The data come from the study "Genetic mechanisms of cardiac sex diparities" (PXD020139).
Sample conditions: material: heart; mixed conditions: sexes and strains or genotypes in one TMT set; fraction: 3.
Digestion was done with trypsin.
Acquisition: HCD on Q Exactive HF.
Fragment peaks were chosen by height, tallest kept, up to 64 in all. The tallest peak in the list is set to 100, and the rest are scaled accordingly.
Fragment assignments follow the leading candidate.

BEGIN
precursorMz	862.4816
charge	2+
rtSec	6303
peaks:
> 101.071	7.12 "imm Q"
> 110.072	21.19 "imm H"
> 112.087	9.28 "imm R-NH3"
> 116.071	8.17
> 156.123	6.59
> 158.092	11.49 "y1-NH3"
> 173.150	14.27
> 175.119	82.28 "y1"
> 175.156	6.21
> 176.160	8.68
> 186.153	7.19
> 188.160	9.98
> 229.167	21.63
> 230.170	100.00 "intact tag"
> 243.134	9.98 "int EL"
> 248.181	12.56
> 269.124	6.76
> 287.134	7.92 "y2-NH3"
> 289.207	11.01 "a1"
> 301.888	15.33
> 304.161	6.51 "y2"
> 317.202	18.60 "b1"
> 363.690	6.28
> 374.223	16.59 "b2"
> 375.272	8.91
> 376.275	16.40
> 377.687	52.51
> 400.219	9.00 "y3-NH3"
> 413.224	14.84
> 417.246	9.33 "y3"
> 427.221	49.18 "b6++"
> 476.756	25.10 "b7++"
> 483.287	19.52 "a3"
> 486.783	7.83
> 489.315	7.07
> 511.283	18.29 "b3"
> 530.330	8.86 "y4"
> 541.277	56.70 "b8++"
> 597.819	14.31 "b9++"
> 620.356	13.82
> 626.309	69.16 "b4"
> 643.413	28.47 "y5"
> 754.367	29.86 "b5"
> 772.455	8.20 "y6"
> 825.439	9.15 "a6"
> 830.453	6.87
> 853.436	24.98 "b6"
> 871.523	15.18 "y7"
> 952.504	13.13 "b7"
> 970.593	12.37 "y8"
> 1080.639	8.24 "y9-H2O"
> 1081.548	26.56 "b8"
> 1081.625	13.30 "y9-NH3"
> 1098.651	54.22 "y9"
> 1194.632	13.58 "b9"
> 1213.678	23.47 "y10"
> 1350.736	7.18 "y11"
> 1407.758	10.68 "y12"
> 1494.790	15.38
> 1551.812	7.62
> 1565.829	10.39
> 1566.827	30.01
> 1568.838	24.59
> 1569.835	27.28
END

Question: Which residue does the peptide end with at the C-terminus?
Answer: Arginine, symbol R.

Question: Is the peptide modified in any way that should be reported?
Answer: Yes, this peptide carries a TMT 6/10/11-plex tag on the N-terminus.

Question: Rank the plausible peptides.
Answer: [+229.1629]-SGHDQVVELLLER [0.99]

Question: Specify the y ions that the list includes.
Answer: y1, y2, y3, y4, y5, y6, y7, y8, y9, y10, y11 and y12.

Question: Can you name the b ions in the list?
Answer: b1, b2, b3, b4, b5, b6, b7, b8 and b9.

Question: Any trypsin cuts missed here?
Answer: No.